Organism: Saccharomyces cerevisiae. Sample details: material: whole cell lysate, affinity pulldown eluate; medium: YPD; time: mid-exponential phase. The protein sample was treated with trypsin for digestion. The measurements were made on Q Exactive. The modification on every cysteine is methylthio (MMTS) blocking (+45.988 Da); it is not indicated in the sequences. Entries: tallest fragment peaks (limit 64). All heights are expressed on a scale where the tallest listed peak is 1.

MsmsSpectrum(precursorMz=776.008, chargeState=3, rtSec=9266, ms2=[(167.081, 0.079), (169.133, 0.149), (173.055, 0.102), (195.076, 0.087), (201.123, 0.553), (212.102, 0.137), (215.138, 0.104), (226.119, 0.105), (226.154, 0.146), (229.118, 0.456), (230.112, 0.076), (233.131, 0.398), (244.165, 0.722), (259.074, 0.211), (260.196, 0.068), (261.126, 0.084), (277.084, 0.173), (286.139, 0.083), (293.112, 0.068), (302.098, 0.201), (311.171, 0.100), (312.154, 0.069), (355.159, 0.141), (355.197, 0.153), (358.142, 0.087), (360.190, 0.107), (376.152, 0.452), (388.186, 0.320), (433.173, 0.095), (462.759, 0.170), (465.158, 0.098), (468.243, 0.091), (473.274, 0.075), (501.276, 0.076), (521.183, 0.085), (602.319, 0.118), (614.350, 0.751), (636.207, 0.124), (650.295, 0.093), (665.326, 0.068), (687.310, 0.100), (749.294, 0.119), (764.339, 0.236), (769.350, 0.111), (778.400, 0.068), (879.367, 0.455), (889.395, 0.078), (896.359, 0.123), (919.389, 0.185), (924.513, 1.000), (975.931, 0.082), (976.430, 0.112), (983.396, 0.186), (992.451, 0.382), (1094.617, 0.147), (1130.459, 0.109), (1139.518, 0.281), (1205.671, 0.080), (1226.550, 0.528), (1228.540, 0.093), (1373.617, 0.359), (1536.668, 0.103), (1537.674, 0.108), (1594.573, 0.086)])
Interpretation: VEM[Oxidation]IGDEYFSFLDNCKEPK, probability 0.99
Mods: oxidation on M3; Chemical formula: C102H152N22O34S3; Calculated mass: 2325.0003 Da; Matched intensity: 59%; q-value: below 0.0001; Protein's organism: Saccharomyces cerevisiae; Observed mass: 2325.002 Da; Stretches of unproven order: V1-E2, G5-E7, C15-E17, P18-K19
Peak identities: y2 = 244.165; a2 = 201.123; y10 = 1226.550; b2 = 229.118; y7 = 879.367; b3 = 376.152; internal M[Oxidation]I-28 = 233.131; y8 = 992.451; y11 = 1373.617; y9 = 1139.518; y6 = 764.339; internal EM[Oxidation]-18 = 259.074; internal GDE = 302.098; y15^2 = 919.389; internal EM[Oxidation] = 277.084; y3-18 = 355.197; y2-18 = 226.154; y16^2 M+1 = 976.430; y12 M+1 = 1537.674; y12 = 1536.668; internal GD = 173.055; y11^2 = 687.310; internal GDEY = 465.158; internal M[Oxidation]IGD = 433.173; y5 = 650.295; b3-18 = 358.142; internal NCKE = 521.183; internal M[Oxidation]I = 261.126; internal IGD = 286.139; y16^2 = 975.931; b8-64 = 889.395; b3-64 = 312.154; internal EY = 293.112